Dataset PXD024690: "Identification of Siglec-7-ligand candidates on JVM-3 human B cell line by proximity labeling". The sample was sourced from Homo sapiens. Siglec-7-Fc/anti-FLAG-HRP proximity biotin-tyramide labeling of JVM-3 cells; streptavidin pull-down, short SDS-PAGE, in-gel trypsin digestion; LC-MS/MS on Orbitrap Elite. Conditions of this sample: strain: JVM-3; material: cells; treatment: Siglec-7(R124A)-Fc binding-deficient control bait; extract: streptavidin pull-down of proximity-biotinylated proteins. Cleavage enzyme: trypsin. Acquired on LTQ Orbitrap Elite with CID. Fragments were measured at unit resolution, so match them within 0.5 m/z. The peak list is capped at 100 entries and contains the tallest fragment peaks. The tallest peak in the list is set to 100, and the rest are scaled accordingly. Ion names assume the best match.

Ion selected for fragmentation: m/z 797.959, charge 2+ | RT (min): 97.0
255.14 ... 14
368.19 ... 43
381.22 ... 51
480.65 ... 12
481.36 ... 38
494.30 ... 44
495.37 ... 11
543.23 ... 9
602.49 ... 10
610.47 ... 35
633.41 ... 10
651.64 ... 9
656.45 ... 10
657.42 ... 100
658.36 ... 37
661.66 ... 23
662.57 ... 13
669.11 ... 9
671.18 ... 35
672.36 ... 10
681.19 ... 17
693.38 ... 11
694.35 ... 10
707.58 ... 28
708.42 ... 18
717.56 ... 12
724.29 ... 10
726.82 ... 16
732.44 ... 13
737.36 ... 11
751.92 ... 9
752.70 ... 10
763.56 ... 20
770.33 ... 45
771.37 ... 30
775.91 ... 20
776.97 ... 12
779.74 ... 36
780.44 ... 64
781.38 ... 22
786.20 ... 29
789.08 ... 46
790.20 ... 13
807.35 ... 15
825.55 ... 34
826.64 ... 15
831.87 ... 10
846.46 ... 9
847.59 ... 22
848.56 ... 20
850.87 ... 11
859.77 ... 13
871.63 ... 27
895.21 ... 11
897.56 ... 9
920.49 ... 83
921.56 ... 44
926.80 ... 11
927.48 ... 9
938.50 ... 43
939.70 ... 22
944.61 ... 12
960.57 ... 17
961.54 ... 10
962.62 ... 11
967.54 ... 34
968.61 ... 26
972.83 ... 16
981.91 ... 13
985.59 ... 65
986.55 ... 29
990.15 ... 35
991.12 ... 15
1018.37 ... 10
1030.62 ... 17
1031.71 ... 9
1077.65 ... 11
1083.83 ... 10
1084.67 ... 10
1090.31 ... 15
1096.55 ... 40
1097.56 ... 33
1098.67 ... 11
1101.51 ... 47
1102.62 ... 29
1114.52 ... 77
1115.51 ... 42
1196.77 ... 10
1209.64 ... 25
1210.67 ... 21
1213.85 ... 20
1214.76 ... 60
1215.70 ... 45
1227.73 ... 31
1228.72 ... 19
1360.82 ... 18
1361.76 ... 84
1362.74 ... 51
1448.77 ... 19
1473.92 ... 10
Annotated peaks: 657.42 y5, 1361.76 b11, 1114.52 y9, 985.59 y8, 1214.76 b10, 1362.74 b11+i, 381.22 y3, 1101.51 b9, 789.08 prec-H2O²⁺, 770.33 y6, 1215.70 b10+i, 494.30 y4, 368.19 b3, 938.50 b8, 1115.51 y9+i, 481.36 b4, 658.36 y5+i, 610.47 b5, 671.18 y11²⁺, 825.55 b7, 1227.73 y10, 986.55 y8+i, 1102.62 b9+i, 871.63 y7, 1209.64 y10-H2O, 1210.67 y10-H2O+i, 1228.72 y10+i, 1448.77 b12, 826.64 b7+i, 255.14 b2, 495.37 y4+i, 1196.77 b10-H2O, 724.29 b6
Best hit: (+27.99)-LIILENTIYLFSK - strong
Modified residues: formylation on the N-terminus
Organism: Homo sapiens
Precursor neutral mass: 1593.903 Da
Order taken from the database: L1-I2